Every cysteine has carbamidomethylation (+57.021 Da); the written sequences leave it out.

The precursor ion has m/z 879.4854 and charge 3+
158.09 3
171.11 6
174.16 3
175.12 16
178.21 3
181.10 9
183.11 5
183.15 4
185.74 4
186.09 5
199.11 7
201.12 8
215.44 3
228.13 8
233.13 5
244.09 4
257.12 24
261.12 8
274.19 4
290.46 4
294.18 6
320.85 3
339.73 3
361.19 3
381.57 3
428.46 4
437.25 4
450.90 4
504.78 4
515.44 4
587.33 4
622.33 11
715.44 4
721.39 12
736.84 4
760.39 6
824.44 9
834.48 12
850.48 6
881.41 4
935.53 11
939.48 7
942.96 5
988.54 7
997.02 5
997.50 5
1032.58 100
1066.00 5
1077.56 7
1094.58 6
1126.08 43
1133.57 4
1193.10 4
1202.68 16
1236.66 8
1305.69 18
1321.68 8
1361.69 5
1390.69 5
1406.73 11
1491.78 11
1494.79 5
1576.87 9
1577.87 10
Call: EVKDRYFVNLGIGIPTLVANYVR
Confidence in the match: almost certain, 99%
Competing matches: none
Molecular formula: C122H194N32O33
Error: -5.4 ppm
Share of listed intensity explained: 41%
Cleavages seen: 11 of 22
Precursor neutral mass: 2635.434 Da
Residues the ladder does not order: E1-G11, A19-N20
Assigned peaks: {"175.12": "y1 +R", "274.19": "y2 +V", "437.25": "y3 +Y", "622.33": "y5 +AN", "721.39": "y6 +V", "834.48": "y7 +L", "935.53": "y8 +T", "1032.58": "y9 +P", "1202.68": "y11 +GI", "1321.68": "b11", "1491.78": "b13 +IG", "158.09": "y1-NH3", "1133.57": "b9-H2O", "201.12": "a2", "228.13": "GIG internal"}

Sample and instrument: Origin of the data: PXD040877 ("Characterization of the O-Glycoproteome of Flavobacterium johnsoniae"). The sample comes from Flavobacterium johnsoniae UW101. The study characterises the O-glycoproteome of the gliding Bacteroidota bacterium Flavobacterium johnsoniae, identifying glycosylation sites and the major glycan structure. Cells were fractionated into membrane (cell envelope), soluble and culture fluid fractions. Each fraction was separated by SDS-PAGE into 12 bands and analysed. Sample details: strain: UW101; material: soluble fraction; extract: SDS-PAGE gel bands, trypsin digest. The proteins had been digested by trypsin. What were the spectra measured on? Orbitrap Fusion Lumos.